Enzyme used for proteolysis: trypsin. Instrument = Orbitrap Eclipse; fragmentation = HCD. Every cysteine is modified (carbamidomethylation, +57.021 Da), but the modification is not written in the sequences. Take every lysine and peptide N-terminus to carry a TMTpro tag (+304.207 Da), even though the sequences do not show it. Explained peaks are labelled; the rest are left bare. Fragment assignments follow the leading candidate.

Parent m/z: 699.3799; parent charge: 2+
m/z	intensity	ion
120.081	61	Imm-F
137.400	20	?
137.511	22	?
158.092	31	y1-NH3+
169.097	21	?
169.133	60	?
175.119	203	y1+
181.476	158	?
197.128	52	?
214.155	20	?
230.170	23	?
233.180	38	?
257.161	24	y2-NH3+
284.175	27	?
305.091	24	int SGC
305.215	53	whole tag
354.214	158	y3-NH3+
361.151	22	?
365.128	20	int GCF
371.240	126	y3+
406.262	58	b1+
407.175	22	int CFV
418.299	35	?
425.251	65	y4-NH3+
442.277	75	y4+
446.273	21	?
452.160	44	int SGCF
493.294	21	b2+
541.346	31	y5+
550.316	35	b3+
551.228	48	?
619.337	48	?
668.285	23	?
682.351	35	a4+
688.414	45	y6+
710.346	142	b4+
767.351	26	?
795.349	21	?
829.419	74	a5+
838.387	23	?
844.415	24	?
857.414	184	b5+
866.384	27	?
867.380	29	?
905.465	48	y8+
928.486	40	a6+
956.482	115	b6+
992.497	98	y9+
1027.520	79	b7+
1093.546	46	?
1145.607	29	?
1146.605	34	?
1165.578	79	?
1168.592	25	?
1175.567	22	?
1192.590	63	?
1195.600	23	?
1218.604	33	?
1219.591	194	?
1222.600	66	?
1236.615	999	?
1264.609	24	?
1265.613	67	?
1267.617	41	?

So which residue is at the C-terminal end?
Arginine (R)

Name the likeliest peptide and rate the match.
- TSGCFVAPVR (almost certain, 99%)

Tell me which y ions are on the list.
y1, y3, y4, y5, y6, y8 and y9.

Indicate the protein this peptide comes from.
Cerebellin-3 (Cbln3, Q9JHG0, Mus musculus), residues 104 to 113.

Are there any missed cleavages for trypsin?
Zero missed sites.